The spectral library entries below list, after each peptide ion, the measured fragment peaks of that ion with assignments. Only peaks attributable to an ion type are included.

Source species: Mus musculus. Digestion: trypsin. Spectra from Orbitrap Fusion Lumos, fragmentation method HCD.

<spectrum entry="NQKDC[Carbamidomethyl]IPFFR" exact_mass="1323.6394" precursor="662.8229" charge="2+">
<mz_array>175.1177 183.1479 211.1429 226.0807 243.1073 305.1591 322.1855 354.1755 469.2021 469.2532 486.2281 517.2412 533.2612 541.7734 549.2795 566.3056 596.7971 605.8027 646.2567 654.3110 679.3889 731.3467 742.3165 759.3412 839.4181 954.4443 1065.5155 1082.5386</mz_array>
<intensity_array>8 7 4 16 17 3 4 4 6 5 7 3 5 31 10 88 15 4 3 14 14 2 3 5 53 100 3 61</intensity_array>
<annotation>"y1+" "internal IP-CO" "internal IP" "b2-NH3+" "b2+" "y2-NH3+" "y2+" "b3-NH3+" "b4-NH3+" "y3+" "b4+" "internal KDC[Carbamidomethyl]I" "y8-NH3++" "y8++" "y4-NH3+" "y4+" "y9-H2O++" "y9++" "b5+" "p-NH3++" "y5+" "a6+" "b6-NH3+" "b6+" "y6+" "y7+" "y8-NH3+" "y8+"</annotation>
</spectrum>
Probability correct: 0.99